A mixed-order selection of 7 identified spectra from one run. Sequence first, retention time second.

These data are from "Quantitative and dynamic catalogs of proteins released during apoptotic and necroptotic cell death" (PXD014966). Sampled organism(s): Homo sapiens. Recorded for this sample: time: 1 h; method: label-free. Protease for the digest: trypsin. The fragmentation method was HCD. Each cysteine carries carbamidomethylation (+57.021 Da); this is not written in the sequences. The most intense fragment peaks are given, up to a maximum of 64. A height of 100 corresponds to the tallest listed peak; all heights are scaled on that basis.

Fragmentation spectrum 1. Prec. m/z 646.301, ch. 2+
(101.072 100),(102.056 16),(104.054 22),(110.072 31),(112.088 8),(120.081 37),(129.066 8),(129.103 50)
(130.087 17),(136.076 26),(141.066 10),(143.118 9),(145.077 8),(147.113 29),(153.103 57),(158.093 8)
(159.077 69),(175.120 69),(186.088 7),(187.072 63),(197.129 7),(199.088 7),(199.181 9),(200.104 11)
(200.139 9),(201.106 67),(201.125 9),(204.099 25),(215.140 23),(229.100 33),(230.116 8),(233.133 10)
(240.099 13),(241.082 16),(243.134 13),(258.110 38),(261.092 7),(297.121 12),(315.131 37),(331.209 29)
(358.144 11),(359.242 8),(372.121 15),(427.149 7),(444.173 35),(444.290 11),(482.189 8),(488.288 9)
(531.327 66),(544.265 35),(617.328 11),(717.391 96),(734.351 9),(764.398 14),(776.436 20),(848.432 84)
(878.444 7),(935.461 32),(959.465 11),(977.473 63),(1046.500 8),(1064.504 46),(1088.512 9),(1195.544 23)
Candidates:
#1 DAQEMADSLGVR [0.99]
Peak identities:
mz,ion
175.120,y1 +R
331.209,y3 +GV
444.290,y4 +L
531.327,y5 +S
717.391,y7 +AD
848.432,y8 +M
977.473,y9 +E
187.072,b2 +DA
315.131,b3 +Q
444.173,b4 +E
158.093,y1-NH3
959.465,y9-H2O
1088.512,y10-NH3
544.265,y10-H2O(2+)
297.121,b3-H2O
427.149,b4-NH3
159.077,a2
200.104,AQ internal
201.125,SL internal
230.116,QE-CO internal
240.099,QE-H2O internal
258.110,QE internal
261.092,EM internal
101.072,imm(Q)
102.056,imm(E)
104.054,imm(M)
112.088,imm(R-NH3)
RT (min): 50.1

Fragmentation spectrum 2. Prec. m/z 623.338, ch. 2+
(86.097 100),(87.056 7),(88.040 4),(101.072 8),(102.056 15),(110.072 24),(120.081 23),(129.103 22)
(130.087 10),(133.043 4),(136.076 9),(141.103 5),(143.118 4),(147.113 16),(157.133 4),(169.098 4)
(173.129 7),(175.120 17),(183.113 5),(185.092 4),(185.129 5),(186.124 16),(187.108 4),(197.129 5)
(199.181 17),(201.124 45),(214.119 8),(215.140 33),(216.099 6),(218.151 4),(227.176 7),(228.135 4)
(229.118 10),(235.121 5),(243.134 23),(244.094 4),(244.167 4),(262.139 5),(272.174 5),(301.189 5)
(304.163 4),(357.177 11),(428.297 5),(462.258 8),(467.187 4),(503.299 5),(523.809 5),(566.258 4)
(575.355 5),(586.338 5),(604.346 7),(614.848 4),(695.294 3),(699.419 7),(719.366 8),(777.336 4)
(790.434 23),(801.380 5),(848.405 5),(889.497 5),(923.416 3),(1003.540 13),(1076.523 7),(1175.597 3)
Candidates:
#1 LENVSQLSLDK [0.99]
Peak identities:
mz,ion
147.113,y1 +K
262.139,y2 +D
462.258,y4 +SL
790.434,y7 +SQL
889.497,y8 +V
1003.540,y9 +N
243.134,b2 +LE
357.177,b3 +N
129.103,y1-H2O
130.087,y1-NH3
215.140,a2
86.097,imm(L/I)
87.056,imm(N)
88.040,imm(D)
101.072,imm(Q)
102.056,imm(E)
RT (min): 50.0

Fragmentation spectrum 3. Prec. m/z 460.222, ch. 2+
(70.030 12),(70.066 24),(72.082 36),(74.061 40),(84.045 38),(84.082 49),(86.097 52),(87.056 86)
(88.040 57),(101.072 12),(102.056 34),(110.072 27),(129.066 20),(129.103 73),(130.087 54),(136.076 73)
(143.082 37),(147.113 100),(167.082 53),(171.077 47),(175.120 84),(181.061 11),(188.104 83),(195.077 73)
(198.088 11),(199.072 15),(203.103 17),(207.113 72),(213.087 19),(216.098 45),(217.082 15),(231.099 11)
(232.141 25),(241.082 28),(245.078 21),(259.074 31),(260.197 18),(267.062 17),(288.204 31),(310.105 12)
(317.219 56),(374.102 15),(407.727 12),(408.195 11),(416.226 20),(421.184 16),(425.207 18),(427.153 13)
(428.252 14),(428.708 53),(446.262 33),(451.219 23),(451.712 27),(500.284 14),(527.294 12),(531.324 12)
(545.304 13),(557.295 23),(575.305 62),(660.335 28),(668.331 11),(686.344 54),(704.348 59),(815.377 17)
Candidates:
#1 NTEEEGLK [0.99]
Peak identities:
mz,ion
147.113,y1 +K
260.197,y2 +L
317.219,y3 +G
446.262,y4 +E
575.305,y5 +E
704.348,y6 +E
216.098,b2 +NT
129.103,y1-H2O
130.087,y1-NH3
428.252,y4-H2O
557.295,y5-H2O
198.088,b2-H2O
199.072,b2-NH3
87.056,a1
188.104,a2
451.219,precursor-H2O(2+)
451.712,precursor-NH3(2+)
74.061,imm(T)
84.045,imm(E-H2O)
84.082,imm(K-NH3)
86.097,imm(L/I)
102.056,imm(E)
RT (min): 13.1

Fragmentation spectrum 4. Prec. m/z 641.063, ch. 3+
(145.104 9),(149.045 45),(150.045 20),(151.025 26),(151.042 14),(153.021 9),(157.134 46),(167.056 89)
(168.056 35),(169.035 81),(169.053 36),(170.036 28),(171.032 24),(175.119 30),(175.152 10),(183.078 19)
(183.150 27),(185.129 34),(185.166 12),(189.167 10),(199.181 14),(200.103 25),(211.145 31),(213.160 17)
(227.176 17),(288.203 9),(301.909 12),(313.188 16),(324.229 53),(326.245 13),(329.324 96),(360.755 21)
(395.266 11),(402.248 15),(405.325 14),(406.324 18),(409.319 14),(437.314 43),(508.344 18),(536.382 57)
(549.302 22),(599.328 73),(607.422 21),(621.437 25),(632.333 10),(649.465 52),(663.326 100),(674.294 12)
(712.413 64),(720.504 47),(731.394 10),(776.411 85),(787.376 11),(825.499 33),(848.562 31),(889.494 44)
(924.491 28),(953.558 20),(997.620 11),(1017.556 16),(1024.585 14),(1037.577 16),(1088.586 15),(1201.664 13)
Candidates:
#1 LAPLLLVLAQLINM[Oxidation]NLR [0.99]
Peak identities:
mz,ion
175.119,y1 +R
288.203,y2 +L
402.248,y3 +N
663.326,y5 +NM[Oxidation]
776.411,y6 +I
889.494,y7 +L
1017.556,y8 +Q
1088.586,y9 +A
185.129,b2 +LA
395.266,b4 +PL
621.437,b6 +LL
720.504,b7 +V
599.328,y5-CH4SO
712.413,y6-CH4SO
825.499,y7-CH4SO
953.558,y8-CH4SO
157.134,a2
313.188,LAQ internal
324.229,PLL internal
326.245,LLV internal
437.314,PLLL internal
536.382,PLLLV internal
649.465,PLLLVL internal
RT (min): 101.0

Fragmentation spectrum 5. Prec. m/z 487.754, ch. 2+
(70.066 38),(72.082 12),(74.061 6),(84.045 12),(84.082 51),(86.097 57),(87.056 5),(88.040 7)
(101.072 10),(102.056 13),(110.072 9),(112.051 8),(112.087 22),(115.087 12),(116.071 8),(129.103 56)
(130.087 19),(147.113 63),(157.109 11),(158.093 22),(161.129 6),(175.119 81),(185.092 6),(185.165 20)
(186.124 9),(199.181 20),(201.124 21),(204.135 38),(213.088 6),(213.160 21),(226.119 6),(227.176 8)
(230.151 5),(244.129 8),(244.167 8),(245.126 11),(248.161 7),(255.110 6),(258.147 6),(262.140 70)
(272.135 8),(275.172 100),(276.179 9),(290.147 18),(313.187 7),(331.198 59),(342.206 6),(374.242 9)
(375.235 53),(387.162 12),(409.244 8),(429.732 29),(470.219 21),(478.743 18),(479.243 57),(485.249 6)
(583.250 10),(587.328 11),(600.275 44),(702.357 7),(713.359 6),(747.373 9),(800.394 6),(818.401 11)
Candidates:
#1 RAQEDISR [0.99]
Peak identities:
mz,ion
175.119,y1 +R
375.235,y3 +IS
747.373,y6 +QED
818.401,y7 +A
485.249,b4
600.275,b5 +D
713.359,b6 +I
800.394,b7 +S
157.109,y1-H2O
158.093,y1-NH3
245.126,y2-NH3
583.250,b5-NH3
478.743,precursor-H2O(2+)
479.243,precursor-NH3(2+)
84.045,imm(E-H2O)
86.097,imm(L/I)
88.040,imm(D)
101.072,imm(Q)
102.056,imm(E)
112.087,imm(R-NH3)
RT (min): 9.3

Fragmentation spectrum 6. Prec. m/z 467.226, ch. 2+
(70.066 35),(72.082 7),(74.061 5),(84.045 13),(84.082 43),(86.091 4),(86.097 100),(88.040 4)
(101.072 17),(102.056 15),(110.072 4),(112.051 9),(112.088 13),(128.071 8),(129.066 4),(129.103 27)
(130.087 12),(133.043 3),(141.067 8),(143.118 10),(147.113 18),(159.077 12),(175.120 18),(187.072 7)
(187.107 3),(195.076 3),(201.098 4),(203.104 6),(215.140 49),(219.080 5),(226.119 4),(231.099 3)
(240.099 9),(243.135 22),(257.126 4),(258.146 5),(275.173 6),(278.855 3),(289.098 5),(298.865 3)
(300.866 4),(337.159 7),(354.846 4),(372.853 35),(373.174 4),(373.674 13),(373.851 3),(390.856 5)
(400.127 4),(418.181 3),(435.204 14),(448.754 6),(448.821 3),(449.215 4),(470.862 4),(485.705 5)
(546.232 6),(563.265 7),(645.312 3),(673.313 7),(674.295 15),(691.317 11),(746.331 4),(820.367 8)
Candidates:
#1 LEQQCQK [0.99]
Peak identities:
mz,ion
147.113,y1 +K
275.173,y2 +Q
435.204,y3 +C
563.265,y4 +Q
691.317,y5 +Q
820.367,y6 +E
243.135,b2 +LE
129.103,y1-H2O
130.087,y1-NH3
258.146,y2-NH3
418.181,y3-NH3
546.232,y4-NH3
674.295,y5-NH3
215.140,a2
84.045,imm(E-H2O)
84.082,imm(K-NH3)
86.097,imm(L/I)
101.072,imm(Q)
102.056,imm(E)
133.043,imm(C(cam))
RT (min): 7.9

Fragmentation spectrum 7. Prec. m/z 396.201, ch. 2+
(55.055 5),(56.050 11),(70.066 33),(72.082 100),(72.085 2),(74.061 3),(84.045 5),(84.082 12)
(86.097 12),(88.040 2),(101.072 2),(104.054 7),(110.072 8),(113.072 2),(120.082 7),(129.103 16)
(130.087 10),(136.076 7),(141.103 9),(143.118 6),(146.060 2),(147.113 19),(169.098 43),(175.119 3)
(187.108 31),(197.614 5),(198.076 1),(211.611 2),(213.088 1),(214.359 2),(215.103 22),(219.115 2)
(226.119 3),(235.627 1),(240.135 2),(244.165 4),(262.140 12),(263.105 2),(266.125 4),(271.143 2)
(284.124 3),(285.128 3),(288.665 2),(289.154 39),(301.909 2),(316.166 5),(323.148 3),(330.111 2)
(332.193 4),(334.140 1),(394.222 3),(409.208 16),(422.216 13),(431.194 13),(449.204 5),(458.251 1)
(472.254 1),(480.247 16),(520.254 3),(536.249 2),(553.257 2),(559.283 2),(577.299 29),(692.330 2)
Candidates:
#1 VDPAFDK [0.99]
Peak identities:
mz,ion
147.113,y1 +K
262.140,y2 +D
409.208,y3 +F
480.247,y4 +A
577.299,y5 +P
289.154,y5(2+)
692.330,y6 +D
215.103,b2 +VD
129.103,y1-H2O
130.087,y1-NH3
187.108,a2
141.103,PA-CO internal
169.098,PA internal
213.088,DP internal
219.115,AF internal
263.105,FD internal
284.124,DPA internal
316.166,PAF internal
334.140,AFD internal
431.194,DPAF internal
70.066,imm(P)
72.082,imm(V)
84.082,imm(K-NH3)
88.040,imm(D)
120.082,imm(F)
RT (min): 23.7